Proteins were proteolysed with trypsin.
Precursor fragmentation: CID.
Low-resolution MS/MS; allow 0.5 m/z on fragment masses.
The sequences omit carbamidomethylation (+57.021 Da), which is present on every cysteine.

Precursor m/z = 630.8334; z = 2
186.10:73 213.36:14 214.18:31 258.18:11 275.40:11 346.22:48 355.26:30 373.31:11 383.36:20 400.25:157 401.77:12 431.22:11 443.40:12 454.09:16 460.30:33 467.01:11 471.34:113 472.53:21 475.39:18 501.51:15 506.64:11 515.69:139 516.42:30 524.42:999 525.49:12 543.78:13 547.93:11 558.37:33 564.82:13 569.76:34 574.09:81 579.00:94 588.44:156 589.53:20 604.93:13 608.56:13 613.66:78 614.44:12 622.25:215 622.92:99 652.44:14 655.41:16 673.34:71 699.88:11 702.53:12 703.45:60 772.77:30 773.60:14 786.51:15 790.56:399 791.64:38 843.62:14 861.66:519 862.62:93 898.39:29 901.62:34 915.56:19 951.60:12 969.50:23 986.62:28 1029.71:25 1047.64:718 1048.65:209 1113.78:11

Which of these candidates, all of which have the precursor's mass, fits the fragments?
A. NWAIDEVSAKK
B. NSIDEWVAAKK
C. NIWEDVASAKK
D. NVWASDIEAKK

Option D, NVWASDIEAKK.

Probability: 0.99
Identified fragments: 186.10 is a_2, 214.18 is b_2, 346.22 is y_3, 400.25 is b_3, 471.34 is b_4, 472.53 is b_4 isotope, 475.39 is y_4, 524.42 is y_9^2, 558.37 is b_5, 574.09 is y_10^2, 588.44 is y_5, 589.53 is y_5 isotope, 673.34 is b_6, 703.45 is y_6, 790.56 is y_7, 791.64 is y_7 isotope, 861.66 is y_8, 862.62 is y_8 isotope, 898.39 is b_8-NH3, 969.50 is b_9-NH3, 986.62 is b_9, 1029.71 is y_9-H2O, 1047.64 is y_9, 1048.65 is y_9 isotope